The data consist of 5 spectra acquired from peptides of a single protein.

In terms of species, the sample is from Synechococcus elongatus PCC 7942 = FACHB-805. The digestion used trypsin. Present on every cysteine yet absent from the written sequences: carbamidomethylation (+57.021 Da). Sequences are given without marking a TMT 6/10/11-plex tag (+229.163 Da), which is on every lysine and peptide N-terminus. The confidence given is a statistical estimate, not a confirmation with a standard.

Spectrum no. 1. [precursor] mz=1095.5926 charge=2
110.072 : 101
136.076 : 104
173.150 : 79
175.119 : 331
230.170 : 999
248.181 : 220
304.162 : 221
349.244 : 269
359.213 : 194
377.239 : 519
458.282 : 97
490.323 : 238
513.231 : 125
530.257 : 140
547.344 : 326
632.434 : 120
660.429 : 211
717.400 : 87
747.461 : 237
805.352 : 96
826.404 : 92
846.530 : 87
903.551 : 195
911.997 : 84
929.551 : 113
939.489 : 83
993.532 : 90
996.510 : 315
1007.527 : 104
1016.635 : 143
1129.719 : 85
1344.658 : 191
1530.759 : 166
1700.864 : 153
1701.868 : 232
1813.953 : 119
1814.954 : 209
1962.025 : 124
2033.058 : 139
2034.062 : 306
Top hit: FLGLSVGLIQQGMSPEER
Estimated confidence: 99%
Peaks accounted for: 175.12 is y1+, 230.17 is cleaved tag, 304.16 is y2+, 349.24 is a1+, 377.24 is b1+, 490.32 is b2+, 513.23 is y4-NH3+, 530.26 is y4+, 547.34 is b3+, 632.43 is a4+, 660.43 is b4+, 747.46 is b5+, 805.35 is y7+, 846.53 is b6+, 903.55 is b7+, 1016.64 is b8+, 1129.72 is b9+, 1344.66 is y12+, 1530.76 is y14+, 1700.86 is y16+, 1701.87 is y16+ iso1, 1813.95 is y17+, 1814.95 is y17+ iso1

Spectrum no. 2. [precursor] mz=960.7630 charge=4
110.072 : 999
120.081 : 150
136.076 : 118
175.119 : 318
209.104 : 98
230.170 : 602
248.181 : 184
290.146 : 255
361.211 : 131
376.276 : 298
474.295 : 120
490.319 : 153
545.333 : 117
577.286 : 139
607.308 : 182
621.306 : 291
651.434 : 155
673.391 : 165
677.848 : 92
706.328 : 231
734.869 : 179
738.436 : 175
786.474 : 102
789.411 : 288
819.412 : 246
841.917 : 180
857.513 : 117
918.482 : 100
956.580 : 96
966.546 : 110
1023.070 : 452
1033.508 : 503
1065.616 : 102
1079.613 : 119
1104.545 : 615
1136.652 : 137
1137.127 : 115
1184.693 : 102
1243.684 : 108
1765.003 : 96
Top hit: TMDEIVDAHINVDLPSEEWDLEKLVNK
Estimated confidence: 98%
Peaks accounted for: 110.07 is immonium H, 209.10 is int(AH), 230.17 is cleaved tag, 376.28 is y1+, 490.32 is y2+, 577.29 is b3+, 621.31 is b9++, 651.43 is y7++, 677.85 is b10++, 706.33 is b4+, 734.87 is b11++, 819.41 is b5+, 841.92 is b13++, 918.48 is b6+, 1023.07 is y13++, 1033.51 is b7+, 1079.61 is y14++, 1104.55 is b8+, 1137.13 is y15++, 1243.68 is y17++

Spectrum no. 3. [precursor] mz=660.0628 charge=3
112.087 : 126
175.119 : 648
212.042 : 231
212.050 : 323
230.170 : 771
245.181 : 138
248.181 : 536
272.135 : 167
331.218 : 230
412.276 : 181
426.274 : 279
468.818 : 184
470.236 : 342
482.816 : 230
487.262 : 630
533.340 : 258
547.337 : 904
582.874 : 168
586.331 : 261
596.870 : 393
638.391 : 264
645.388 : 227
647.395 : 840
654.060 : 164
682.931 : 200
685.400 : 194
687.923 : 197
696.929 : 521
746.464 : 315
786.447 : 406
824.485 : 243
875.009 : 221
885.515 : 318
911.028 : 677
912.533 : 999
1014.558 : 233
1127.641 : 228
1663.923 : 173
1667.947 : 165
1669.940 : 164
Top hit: TYKLEVTVVPTNR
Estimated confidence: 99%
Peaks accounted for: 112.09 is immonium R-NH3, 175.12 is y1+, 230.17 is cleaved tag, 272.14 is y2-NH3+, 331.22 is b1+, 426.27 is b3++, 470.24 is y4-NH3+, 482.82 is b4++, 487.26 is y4+, 547.34 is b5++, 586.33 is y5+, 596.87 is b6++, 638.39 is b7-H2O++, 647.40 is b7++, 654.06 is parent-H2O+++, 685.40 is y6+, 687.92 is b8-H2O++, 696.93 is b8++, 746.46 is b9++, 786.45 is y7+, 824.49 is y12++, 885.52 is y8+, 1014.56 is y9+, 1127.64 is y10+

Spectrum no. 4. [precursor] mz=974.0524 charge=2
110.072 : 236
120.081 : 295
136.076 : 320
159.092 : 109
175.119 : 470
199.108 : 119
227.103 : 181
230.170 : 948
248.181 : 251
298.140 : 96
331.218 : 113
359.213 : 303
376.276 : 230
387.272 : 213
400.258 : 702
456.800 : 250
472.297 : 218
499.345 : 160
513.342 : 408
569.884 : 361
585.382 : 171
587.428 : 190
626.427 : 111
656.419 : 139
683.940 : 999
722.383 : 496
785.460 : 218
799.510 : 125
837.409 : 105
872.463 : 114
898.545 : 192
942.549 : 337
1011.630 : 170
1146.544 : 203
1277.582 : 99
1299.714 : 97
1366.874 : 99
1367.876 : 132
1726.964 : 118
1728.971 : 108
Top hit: ELLAELLPEAFAVM[Oxidation]R
Estimated confidence: 99%
Peaks accounted for: 120.08 is immonium F, 175.12 is y1+, 230.17 is cleaved tag, 298.14 is int(PEA), 331.22 is a1+, 359.21 is b1+, 472.30 is b2+, 585.38 is b3+, 656.42 is b4+, 785.46 is b5+, 872.46 is y8-CH4SO+, 898.55 is b6+, 1011.63 is b7+

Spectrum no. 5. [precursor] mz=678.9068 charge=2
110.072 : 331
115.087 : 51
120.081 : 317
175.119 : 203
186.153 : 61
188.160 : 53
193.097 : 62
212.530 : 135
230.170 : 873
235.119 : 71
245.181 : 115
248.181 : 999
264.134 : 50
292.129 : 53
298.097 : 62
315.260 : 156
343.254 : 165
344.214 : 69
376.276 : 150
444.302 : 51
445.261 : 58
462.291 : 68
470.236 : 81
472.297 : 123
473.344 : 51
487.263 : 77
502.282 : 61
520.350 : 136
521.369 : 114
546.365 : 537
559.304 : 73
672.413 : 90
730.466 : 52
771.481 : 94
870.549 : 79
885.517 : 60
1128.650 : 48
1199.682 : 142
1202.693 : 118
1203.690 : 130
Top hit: LEVTVVPTNR
Estimated confidence: 99%
Peaks accounted for: 175.12 is y1+, 230.17 is cleaved tag, 315.26 is a1+, 343.25 is b1+, 444.30 is a2+, 470.24 is y4-NH3+, 472.30 is b2+, 487.26 is y4+, 672.41 is b4+, 771.48 is b5+, 870.55 is b6+, 885.52 is y8+

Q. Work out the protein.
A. Protein translocase subunit SecA (secA, Q55357).

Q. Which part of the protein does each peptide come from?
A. ELLAELLPEAFAVMR (62-76), FLGLSVGLIQQGMSPEER (153-170), TYKLEVTVVPTNR (399-411), LEVTVVPTNR (402-411), TMDEIVDAHINVDLPSEEWDLEKLVNK (788-814).

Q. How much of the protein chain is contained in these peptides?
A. Of the 948 residues in the protein, the peptides cover 73, or 8%.